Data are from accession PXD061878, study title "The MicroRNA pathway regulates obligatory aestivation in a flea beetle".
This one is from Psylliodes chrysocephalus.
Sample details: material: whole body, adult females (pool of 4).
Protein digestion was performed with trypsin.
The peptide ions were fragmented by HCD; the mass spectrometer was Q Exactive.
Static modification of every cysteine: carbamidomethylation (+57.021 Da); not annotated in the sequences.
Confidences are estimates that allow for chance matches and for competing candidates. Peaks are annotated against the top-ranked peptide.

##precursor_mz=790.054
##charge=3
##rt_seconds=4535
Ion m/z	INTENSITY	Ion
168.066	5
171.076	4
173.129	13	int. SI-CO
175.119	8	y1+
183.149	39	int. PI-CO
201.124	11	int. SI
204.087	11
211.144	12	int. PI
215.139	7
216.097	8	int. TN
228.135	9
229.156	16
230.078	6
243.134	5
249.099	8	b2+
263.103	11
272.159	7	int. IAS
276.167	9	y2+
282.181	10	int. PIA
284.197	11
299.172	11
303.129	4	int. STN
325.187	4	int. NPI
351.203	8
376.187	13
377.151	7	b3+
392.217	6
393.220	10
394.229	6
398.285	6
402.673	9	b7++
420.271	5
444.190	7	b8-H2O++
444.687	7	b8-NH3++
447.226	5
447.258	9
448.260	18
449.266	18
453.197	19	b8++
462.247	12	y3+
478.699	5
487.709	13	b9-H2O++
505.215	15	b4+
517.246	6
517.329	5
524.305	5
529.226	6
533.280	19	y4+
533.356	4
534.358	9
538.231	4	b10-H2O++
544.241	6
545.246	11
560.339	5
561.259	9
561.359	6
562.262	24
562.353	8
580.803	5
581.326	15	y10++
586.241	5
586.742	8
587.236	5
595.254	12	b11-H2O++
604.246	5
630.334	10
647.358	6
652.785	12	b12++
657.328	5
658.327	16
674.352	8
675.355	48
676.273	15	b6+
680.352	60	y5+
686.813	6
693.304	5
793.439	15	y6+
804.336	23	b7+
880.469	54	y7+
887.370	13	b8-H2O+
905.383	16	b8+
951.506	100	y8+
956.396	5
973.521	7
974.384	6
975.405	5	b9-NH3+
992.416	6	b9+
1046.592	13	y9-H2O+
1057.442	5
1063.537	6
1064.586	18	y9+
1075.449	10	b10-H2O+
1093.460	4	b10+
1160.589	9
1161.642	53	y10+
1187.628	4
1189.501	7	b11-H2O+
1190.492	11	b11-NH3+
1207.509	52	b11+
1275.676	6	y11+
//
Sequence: (pyro)-QHQQGNQTSTNPIASIFAWTR (prob. 0.99)
Formula: C103H154N32O33 | Explained intensity: 61% | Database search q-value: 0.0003 | Source protein: Isocitrate dehydrogenase [NADP] (PSYICH_LOCUS5210, A0A9P0CM69) | Location: 350-370 | Neutral mass: 2367.140 Da | Residues the ladder does not order: Q1-H2, G5-N6